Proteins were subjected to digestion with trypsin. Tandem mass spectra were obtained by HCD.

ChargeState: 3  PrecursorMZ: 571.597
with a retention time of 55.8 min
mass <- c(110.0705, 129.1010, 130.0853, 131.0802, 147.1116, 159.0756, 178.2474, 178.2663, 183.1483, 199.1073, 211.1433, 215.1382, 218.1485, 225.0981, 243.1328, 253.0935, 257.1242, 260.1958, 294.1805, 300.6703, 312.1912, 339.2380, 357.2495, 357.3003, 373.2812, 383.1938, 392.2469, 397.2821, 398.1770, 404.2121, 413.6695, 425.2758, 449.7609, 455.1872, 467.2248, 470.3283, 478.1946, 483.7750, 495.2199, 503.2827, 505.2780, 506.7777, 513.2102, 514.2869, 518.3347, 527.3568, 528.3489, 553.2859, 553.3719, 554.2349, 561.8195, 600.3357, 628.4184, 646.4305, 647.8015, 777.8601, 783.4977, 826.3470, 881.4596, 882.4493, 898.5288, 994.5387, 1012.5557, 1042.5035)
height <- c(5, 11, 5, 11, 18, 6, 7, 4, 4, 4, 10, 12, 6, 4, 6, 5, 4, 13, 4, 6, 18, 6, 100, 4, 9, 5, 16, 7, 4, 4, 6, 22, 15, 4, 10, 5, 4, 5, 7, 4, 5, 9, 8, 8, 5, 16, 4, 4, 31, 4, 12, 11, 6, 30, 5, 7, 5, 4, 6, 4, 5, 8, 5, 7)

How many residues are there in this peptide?
16 residues long.

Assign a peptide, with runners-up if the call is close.
SAPYHDPTDEPVADAK
Match probability: 0.99

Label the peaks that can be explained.
147.1116: y1
600.3357: y6
129.1010: y1-18
131.0802: a2
777.8601: y14^2
1042.5035: y10
218.1485: y2
300.6703: y6^2
159.0756: b2
130.0853: y1-17
110.0705: imm(H)
647.8015: y12^2
503.2827: y5
404.2121: y4

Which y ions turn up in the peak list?
y1, y2, y4, y5, y6, y10, y12 and y14.

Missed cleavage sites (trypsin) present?
Missed cleavages: none.